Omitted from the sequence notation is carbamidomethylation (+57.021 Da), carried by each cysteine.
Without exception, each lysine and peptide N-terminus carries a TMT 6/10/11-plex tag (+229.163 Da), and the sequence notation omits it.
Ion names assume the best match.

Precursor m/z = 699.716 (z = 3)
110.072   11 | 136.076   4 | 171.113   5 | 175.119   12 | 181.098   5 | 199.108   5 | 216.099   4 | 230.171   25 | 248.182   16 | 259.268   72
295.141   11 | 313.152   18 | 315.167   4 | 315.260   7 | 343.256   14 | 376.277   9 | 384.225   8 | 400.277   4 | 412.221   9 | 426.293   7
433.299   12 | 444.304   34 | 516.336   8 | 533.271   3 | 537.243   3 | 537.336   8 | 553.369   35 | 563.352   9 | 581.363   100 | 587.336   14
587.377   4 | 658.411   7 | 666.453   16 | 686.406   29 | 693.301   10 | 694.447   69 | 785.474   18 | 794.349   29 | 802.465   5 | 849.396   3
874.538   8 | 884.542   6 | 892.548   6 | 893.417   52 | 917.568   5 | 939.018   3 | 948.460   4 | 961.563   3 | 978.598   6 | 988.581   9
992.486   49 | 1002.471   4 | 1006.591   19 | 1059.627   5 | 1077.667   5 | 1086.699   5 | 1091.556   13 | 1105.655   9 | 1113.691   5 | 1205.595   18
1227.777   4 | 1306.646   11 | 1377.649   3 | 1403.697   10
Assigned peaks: 581.363 is b3, 694.447 is b4, 893.417 is y7, 992.486 is y8, 553.369 is a3, 444.304 is b2, 794.349 is y6, 230.171 is intact tag, 1006.591 is b7, 313.152 is internal PTN, 1205.595 is y10, 666.453 is a4, 343.256 is b1, 1091.556 is y9, 175.119 is y1, 295.141 is internal PTN-H2O, 110.072 is Imm-H, 1306.646 is y11, 693.301 is y5, 1403.697 is y12, 988.581 is b7-H2O, 412.221 is internal PTNV, 563.352 is b3-H2O, 1105.655 is b8, 874.538 is b6-H2O, 315.260 is a1, 426.293 is b2-H2O, 978.598 is a7, 892.548 is b6, 171.113 is internal PT-CO, 181.098 is internal PT-H2O, 1077.667 is a8, 199.108 is internal PT, 216.099 is internal TN, 315.167 is internal TNV, 533.271 is y4
Match: ITHLPTNVVVTCQTER (prob. 0.99)
Modified residues: only the fixed ones
Calculated mass: 2096.1251 Da
Taxon: Bacillus subtilis
Residues whose order the peaks leave open: Q13-E15
Further peaks fit a co-eluting peptide: GSGVGVVVGTGMNTAM(+15.99)GK, 3+, precursor 699.38. Ions: 376.277 is y1, 433.299 is y2, 587.336 is b5, 686.406 is b6, 785.474 is b7, 884.542 is b8

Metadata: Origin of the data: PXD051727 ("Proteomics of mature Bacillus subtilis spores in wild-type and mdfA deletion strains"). The origin of the sample is Bacillus subtilis PY79. Sample details: strain: PY79; material: mature spores; extract: high pH reversed-phase peptide fraction; fraction: 6. Protein digestion was performed with trypsin. Note that the instrument was Orbitrap Fusion.